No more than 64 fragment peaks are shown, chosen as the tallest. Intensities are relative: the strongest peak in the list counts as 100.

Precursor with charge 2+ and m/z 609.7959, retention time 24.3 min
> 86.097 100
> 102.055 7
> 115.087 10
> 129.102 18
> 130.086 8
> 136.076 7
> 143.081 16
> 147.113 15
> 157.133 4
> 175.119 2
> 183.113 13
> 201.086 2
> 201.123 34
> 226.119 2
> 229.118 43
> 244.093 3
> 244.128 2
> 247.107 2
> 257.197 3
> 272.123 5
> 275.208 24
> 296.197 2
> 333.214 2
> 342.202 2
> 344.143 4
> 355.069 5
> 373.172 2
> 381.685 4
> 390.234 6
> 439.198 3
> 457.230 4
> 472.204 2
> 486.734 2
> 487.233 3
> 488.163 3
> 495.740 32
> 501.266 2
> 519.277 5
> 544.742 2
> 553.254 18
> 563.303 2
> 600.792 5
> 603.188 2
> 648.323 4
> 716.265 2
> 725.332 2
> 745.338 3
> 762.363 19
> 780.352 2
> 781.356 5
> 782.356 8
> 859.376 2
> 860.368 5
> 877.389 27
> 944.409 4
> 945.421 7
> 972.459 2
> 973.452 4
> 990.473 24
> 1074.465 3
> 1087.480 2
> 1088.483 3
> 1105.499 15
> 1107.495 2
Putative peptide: LDLDNEEDKK
Confidence: 99%
Calculated mass: 1217.5776 Da
Error: -0.3 ppm
Explained intensity: 80%
Bonds covered: 9 of 9
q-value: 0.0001
Stretches of unproven order: none
Fragment assignments:
147.113  y1
275.208  y2
390.234  y3
519.277  y4
648.323  y5
762.363  y6
381.685  y6(2+)
877.389  y7
439.198  y7(2+)
990.473  y8
495.740  y8(2+)
1105.499  y9
553.254  y9(2+)
229.118  b2
342.202  b3
457.230  b4
129.102  y1-18
130.086  y1-17
257.197  y2-18
501.266  y4-18
745.338  y6-17
373.172  y6-17(2+)
859.376  y7-18
860.368  y7-17
972.459  y8-18
973.452  y8-17
486.734  y8-18(2+)
1087.480  y9-18
1088.483  y9-17
544.742  y9-17(2+)
201.123  a2
600.792  parent-18(2+)
244.093  int. NE
244.128  int. DK
344.143  int. DLD
472.204  int. LDNE
488.163  int. DNEE
86.097  Imm-L/I
102.055  Imm-E

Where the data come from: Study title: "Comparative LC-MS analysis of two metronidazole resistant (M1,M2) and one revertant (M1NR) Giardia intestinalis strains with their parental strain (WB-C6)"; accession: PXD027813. Sample from Giardia lamblia ATCC 50803. Experimental condition: material: trophozoite cells; medium: TYI-S-33; strain: WB-C6; genotype: parental, metronidazole sensitive. Proteins were digested with trypsin. Fragmentation: HCD; instrument: Q Exactive Plus.